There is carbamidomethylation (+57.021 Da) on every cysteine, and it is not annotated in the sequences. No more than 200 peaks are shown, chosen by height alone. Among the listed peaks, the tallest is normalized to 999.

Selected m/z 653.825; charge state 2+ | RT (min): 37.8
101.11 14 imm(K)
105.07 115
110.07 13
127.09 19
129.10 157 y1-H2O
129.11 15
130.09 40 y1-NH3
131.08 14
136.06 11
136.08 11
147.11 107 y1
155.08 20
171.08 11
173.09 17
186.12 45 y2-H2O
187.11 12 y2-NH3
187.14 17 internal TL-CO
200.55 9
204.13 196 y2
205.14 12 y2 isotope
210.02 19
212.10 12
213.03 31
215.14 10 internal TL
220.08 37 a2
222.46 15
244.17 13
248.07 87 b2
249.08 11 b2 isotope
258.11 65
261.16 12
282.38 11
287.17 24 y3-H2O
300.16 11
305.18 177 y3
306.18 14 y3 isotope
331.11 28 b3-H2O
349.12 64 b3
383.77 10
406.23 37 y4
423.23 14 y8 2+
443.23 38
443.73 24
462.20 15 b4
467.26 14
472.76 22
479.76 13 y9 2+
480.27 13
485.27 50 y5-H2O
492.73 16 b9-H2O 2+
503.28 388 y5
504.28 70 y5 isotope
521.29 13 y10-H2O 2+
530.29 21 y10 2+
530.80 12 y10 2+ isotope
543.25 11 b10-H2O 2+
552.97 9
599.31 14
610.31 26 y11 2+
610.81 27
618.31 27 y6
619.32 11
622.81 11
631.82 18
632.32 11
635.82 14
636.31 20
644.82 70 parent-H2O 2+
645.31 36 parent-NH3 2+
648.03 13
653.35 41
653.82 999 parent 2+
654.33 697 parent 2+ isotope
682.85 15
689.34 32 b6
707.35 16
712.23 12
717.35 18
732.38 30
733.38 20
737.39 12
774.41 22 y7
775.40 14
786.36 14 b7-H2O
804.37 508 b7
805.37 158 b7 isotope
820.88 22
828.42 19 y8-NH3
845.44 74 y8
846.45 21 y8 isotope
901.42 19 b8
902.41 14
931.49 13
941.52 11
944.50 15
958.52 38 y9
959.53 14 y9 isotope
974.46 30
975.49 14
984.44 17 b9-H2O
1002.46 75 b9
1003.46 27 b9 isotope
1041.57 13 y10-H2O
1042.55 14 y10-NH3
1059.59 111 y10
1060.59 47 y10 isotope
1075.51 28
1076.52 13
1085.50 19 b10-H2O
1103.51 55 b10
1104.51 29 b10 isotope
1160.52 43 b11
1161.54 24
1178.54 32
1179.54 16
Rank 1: SCTLARDPTTGK
Confidence: almost certain
Lower-ranked matches: none
Modified residues: only the fixed ones; Formula: C52H91N17O20S; Calculated mass: 1305.6347 Da; Matched intensity: 81%; Backbone bonds with an ion: 11 of 11; Precursor neutral mass: 1305.635 Da; Stretches of unproven order: none

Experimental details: Organisms in this study: Homo sapiens and Mus musculus. The proteins were cleaved with trypsin. Measurements were performed with Q Exactive as the instrument.